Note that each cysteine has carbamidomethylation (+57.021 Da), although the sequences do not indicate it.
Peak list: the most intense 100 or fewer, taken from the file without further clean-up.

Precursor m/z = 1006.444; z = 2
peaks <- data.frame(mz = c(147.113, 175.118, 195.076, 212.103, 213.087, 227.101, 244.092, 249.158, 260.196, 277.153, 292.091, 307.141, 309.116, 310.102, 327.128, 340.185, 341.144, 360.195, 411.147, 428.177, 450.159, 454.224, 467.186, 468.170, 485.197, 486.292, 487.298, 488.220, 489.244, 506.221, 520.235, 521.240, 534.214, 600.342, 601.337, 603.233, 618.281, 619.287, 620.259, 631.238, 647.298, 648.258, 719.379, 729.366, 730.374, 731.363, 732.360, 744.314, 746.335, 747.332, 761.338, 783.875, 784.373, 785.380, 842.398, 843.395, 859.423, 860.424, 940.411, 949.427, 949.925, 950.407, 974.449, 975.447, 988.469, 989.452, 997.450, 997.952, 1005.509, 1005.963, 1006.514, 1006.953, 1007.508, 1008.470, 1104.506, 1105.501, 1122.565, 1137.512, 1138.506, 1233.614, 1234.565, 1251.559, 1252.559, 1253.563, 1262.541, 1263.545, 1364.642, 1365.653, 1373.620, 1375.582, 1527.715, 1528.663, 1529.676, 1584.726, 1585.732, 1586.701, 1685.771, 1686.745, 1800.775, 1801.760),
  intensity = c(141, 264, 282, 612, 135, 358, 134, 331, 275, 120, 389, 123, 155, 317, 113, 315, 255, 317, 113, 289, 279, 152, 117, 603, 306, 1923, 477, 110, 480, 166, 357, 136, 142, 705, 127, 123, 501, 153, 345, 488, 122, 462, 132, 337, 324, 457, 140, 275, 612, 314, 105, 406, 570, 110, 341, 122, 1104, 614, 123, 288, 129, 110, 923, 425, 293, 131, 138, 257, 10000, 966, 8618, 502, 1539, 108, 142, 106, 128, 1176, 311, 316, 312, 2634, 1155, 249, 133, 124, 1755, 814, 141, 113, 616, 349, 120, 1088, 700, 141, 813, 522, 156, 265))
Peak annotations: 175.118 (y1), 360.195 (y3), 489.244 (y4), 618.281 (y5), 731.363 (y6), 859.423 (y7), 974.449 (y8), 1137.512 (y9), 1251.559 (y10), 1364.642 (y11), 1527.715 (y12), 1584.726 (y13), 1685.771 (y14), 1800.775 (y15), 949.427 (y16 2+), 212.103 (b2), 327.128 (b3), 428.177 (b4), 485.197 (b5), 648.258 (b6), 761.338 (b7), 842.398 (y7-NH3), 940.411 (y16-H2O 2+), 195.076 (b2-NH3), 309.116 (b3-H2O), 310.102 (b3-NH3), 411.147 (b4-NH3), 467.186 (b5-H2O), 468.170 (b5-NH3), 631.238 (b6-NH3), 744.314 (b7-NH3), 997.450 (parent-H2O 2+), 213.087 (int(PD)), 244.092 (int(DQ)), 249.158 (int(YI-CO)), 277.153 (int(YI)), 506.221 (int(INYD)), 520.235 (int(YDQL)), 534.214 (int(PDTGY)), 647.298 (int(PDTGYI)), 521.240 (int(YDQL) iso1), 619.287 (y5 iso1), 843.395 (y7-NH3 iso1), 860.424 (y7 iso1), 949.925 (y16 2+ iso1), 975.447 (y8 iso1), 997.952 (parent-H2O 2+ iso1), 1138.506 (y9 iso1), 1252.559 (y10 iso1), 1253.563 (y10 iso2), 1365.653 (y11 iso1), 1585.732 (y13 iso1)
Candidates, best first: {"NPDTGYINYDQLEENAR": "very likely"}
Molecular formula: C85H126N24O33
Share of listed intensity explained: 41%
Cleavages seen: 15 of 16
Residues the ladder does not order: N15-A16

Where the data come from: Origin (species): Homo sapiens. The sample: run type: fraction series; strain: Hep3B; material: cells; health: hepatocellular carcinoma; method: Q Exactive, data-dependent LC-MS/MS; fraction: fraction 20. Fragmentation by HCD.